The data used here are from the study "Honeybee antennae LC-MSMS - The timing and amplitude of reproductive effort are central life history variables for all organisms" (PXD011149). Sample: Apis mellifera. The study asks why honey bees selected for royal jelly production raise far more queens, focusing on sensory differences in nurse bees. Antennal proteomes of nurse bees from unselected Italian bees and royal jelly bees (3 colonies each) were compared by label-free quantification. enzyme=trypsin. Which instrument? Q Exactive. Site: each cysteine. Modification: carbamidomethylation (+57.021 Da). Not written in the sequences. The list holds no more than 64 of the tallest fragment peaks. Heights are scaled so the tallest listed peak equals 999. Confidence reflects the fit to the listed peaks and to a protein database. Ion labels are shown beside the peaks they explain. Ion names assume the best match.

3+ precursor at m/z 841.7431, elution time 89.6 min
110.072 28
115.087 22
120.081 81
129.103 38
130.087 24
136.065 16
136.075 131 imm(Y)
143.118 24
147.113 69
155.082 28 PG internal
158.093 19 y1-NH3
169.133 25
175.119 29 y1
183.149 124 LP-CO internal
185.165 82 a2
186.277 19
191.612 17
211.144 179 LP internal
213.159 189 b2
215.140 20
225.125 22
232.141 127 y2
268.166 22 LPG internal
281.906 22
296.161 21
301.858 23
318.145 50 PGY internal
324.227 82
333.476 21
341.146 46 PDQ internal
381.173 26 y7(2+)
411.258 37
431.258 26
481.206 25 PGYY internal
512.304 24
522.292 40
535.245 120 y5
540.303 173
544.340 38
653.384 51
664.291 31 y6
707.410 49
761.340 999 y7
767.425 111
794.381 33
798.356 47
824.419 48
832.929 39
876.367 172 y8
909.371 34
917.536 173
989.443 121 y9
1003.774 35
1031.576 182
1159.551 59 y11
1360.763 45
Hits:
- IVLPGYYSPDQMGLLDPETSDGR [90%]
Mods: none; Theoretical neutral mass: 2522.1999 Da; Bond coverage: 9 of 22; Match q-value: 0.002; Protein: Glycerol-3-phosphate dehydrogenase (LOC551904, A0A7M7MM53); Position in protein: 306-328; Organism: Apis mellifera; Observed mass: 2522.207 Da; Cleavage: one end was not made by the enzyme; Order not shown by the fragments: I1-V2, L3-M12, G13-L14, T19-D21